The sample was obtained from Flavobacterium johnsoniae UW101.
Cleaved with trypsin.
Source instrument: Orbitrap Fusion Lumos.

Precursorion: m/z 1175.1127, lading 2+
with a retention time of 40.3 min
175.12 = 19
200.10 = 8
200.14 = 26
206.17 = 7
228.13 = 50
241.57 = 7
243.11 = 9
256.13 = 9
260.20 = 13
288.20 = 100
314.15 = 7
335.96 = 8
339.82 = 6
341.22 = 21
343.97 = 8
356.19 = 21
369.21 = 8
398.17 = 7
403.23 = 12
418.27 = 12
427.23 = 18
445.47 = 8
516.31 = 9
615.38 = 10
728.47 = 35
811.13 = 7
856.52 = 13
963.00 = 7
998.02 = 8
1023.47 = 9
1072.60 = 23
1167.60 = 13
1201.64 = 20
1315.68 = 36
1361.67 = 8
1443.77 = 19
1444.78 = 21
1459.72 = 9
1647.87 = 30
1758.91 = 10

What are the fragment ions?
175.12 (y(1)) | 288.20 (y(2)) | 403.23 (y(3)) | 516.31 (y(4)) | 615.38 (y(5)) | 728.47 (y(6)) | 1072.60 (y(10)) | 1201.64 (y(11)) | 1315.68 (y(12)) | 1443.77 (y(13)) | 1647.87 (y(15)) | 228.13 (b(2)) | 356.19 (b(3)) | 427.23 (b(4)) | 1758.91 (y(16)-NH3) | 200.14 (a(2)) | 200.10 (int(QA)) | 243.11 (int(NQ)) | 314.15 (int(NQA)) | 1444.78 (y(13) M+1)

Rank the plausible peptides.
- LNQAFQGFKNEGATDLVLDLR (very strong)

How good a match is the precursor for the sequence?
Error in ppm: -0.7 (calculated m/z 1175.1135).

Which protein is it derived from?
Peptidase S41, subfamily S41A unassigned peptidases (Fjoh_0093, A5FNT1), residues 244 to 264.

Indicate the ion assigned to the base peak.
Peak m/z 288.20 -> y(2): the last 2 residues (LR), charge 1+.

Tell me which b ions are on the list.
b2, b3 and b4.